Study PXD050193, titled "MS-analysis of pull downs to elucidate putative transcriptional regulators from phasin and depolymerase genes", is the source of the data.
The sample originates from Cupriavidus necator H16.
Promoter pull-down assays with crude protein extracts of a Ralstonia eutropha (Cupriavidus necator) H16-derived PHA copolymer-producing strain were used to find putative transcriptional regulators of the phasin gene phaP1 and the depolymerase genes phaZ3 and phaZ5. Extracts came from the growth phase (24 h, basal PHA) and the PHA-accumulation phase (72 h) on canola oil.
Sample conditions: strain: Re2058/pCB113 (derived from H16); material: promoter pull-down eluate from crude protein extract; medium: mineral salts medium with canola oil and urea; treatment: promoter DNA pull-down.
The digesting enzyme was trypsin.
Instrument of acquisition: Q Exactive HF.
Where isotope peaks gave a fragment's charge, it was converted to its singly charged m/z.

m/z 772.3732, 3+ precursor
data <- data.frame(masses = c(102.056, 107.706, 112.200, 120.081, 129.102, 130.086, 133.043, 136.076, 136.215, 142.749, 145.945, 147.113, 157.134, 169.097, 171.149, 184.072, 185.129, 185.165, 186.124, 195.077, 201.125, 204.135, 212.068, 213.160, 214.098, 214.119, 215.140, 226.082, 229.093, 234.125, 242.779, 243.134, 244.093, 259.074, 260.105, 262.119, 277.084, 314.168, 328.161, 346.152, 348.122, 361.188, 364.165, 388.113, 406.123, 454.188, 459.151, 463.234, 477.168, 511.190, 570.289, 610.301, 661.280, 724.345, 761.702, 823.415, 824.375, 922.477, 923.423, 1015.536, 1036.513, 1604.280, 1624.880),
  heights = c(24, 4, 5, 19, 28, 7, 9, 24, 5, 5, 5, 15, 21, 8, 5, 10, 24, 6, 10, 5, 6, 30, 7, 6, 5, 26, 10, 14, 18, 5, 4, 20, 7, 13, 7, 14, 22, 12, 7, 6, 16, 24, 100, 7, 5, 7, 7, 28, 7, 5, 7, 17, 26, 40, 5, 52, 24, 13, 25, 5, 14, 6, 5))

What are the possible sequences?
1) LAEM(+15.99)EAYVLENNVVNFVC(+57.02)GK (near certain, 99%)

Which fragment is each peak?
102.056 (immonium E) | 120.081 (immonium F) | 129.102 (y1-H2O) | 130.086 (y1-NH3) | 133.043 (immonium C(cam)) | 136.076 (immonium Y) | 147.113 (y1) | 157.134 (a2) | 185.129 (b2) | 185.165 (internal VL-CO) | 186.124 (y2-H2O) | 204.135 (y2) | 213.160 (internal VL) | 214.119 (internal NV) | 215.140 (internal LE-CO) | 226.082 (internal EN-H2O) | 229.093 (internal NN) | 234.125 (internal NF-CO) | 243.134 (internal LE) | 244.093 (internal EN) | 259.074 (internal EM(+15.99)-H2O) | 260.105 (internal VC(+57.02)) | 262.119 (internal NF) | 277.084 (internal EM(+15.99)) | 314.168 (b3) | 328.161 (internal NNV) | 346.152 (y3-H2O) | 348.122 (internal AEM(+15.99)) | 361.188 (internal VNF) | 364.165 (y3) | 463.234 (y4) | 477.168 (internal AEM(+15.99)E) | 610.301 (y5) | 661.280 (b6) | 724.345 (y6) | 823.415 (y7) | 922.477 (y8) | 923.423 (b8) | 1036.513 (b9)

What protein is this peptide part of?
Trigger factor (tig, Q0KBK5), residues 410 to 429.